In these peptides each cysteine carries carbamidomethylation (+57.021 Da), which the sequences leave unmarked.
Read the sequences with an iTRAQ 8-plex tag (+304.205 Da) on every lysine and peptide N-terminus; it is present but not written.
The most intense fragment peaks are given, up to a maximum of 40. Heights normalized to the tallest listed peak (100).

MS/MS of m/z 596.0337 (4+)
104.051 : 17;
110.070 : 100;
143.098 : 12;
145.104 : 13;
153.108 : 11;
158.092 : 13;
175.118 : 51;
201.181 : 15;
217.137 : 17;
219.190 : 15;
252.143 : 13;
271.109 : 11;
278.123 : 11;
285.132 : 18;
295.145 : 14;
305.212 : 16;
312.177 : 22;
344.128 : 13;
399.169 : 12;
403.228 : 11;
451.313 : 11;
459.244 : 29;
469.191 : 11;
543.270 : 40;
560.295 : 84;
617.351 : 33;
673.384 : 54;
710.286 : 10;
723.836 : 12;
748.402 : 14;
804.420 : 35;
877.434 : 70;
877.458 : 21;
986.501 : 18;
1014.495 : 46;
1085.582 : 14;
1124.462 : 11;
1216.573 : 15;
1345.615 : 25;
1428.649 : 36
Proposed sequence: PSQMEHAMETMMLTFHR
Match confidence: very high
Alternatives: nothing close
Modifications: only the fixed ones
Formula: C94[13C]7H161N28[15N]O29S4
Calculated mass: 2380.1103 Da
Intensity explained: 75%
Bond coverage: 14 of 16
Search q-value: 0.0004
From protein: Protein S100-A10 (S100a10, P08207)
Organism: Mus musculus
Residues the ladder does not order: P1-Q3
Peak assignments:
immonium M 104.051
immonium H 110.070
y1-NH3 158.092
y1 175.118
internal FH 285.132
cleaved tag 305.212
y2 312.177
y3 459.244
b7²⁺ 543.270
y4 560.295
b3 617.351
y5 673.384
b10²⁺ 723.836
b4 748.402
y6 804.420
b5 877.434
a6 986.501
b6 1014.495
b8 1216.573
b9 1345.615
b10-H2O 1428.649

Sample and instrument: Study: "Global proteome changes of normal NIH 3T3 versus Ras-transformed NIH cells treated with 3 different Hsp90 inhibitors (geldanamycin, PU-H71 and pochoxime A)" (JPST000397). Derived from Mus musculus. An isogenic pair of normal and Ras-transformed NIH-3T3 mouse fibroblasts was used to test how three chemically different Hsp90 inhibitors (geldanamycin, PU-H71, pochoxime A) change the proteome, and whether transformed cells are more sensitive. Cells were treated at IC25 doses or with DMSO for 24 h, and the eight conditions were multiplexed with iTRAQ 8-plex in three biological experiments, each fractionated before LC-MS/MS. The sample: material: cultured fibroblast cells; time: 24 h treatment; medium: DMEM with 10% fetal bovine serum; mixed in run: normal NIH-3T3 and Ras-transformed NIH-3T3 cells treated with vehicle (DMSO), geldanamycin, PU-H71 or pochoxime A. Protein digestion was performed with trypsin. Instrument of acquisition: TripleTOF 5600.